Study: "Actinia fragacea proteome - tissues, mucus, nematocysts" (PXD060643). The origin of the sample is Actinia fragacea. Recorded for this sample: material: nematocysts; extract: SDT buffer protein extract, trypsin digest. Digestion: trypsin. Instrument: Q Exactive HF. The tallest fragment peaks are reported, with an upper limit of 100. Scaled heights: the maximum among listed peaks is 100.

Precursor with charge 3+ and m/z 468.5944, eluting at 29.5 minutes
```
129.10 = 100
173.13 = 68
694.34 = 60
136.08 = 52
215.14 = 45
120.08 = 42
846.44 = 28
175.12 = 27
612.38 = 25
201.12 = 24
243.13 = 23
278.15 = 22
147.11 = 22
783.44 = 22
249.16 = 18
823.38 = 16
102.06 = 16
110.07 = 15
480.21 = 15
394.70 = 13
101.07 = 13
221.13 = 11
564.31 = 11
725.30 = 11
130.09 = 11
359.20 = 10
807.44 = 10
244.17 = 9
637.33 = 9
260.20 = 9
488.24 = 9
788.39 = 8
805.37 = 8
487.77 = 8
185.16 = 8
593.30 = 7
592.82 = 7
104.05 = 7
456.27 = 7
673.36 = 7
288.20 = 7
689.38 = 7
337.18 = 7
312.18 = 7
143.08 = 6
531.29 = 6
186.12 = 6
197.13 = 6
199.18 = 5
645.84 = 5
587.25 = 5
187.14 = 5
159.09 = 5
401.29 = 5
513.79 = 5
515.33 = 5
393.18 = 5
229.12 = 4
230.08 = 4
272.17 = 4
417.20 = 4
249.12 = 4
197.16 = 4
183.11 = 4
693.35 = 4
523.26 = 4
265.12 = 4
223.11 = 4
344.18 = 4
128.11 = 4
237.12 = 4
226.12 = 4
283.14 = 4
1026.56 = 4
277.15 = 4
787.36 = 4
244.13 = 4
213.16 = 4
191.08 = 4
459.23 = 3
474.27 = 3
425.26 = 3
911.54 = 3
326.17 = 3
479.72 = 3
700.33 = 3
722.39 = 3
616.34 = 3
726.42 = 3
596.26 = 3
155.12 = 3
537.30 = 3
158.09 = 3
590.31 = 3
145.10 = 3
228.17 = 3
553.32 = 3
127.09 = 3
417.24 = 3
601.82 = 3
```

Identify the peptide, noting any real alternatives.
LYTDKGNPNLLR
Certainty: 99%

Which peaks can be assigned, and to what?
136.08 Imm-Y, 158.09 y1-NH3, 175.12 y1, 249.16 a2, 277.15 b2, 288.20 y2, 401.29 y3, 456.27 y8++, 513.79 y9++, 515.33 y4, 564.31 y10++, 612.38 y5, 637.33 y11-NH3++, 645.84 y11++, 726.42 y6, 783.44 y7, 911.54 y8, 1026.56 y9

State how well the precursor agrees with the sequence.
Error in ppm: +3.2 (calculated m/z 468.5929).

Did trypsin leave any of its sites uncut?
It contains 1, located after K5.

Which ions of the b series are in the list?
b2.

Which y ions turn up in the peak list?
y1, y2, y3, y4, y5, y6, y7, y8, y9, y10 and y11.